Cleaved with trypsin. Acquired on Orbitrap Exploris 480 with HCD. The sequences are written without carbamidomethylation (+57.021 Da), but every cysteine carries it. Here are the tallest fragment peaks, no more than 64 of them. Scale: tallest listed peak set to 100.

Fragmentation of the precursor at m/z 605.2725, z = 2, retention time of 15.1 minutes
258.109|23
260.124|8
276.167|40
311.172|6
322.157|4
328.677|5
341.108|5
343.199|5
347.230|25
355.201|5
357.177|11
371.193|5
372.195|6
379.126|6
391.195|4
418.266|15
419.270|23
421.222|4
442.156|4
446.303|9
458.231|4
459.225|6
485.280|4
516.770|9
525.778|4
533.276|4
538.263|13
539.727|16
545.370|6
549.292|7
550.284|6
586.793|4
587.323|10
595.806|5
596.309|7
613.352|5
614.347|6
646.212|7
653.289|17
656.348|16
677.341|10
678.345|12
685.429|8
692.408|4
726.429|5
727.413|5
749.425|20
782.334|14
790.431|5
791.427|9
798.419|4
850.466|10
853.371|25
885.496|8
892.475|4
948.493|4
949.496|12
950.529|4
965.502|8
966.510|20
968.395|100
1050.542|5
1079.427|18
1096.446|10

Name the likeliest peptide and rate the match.
IQDAEDFDTR (99%)

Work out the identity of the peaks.
276.167 y2, 357.177 b3, 391.195 y3, 538.263 y4, 539.727 y9-H2O(2+), 653.289 y5, 782.334 y6, 853.371 y7, 968.395 y8, 1079.427 y9-NH3, 1096.446 y9
Further peaks fit a co-eluting peptide: SATGTLQQVM(ox)R (2+), giving 260.124 b3, 322.157 y2, 421.222 y3, 677.341 y5, 790.431 y6, 948.493 y8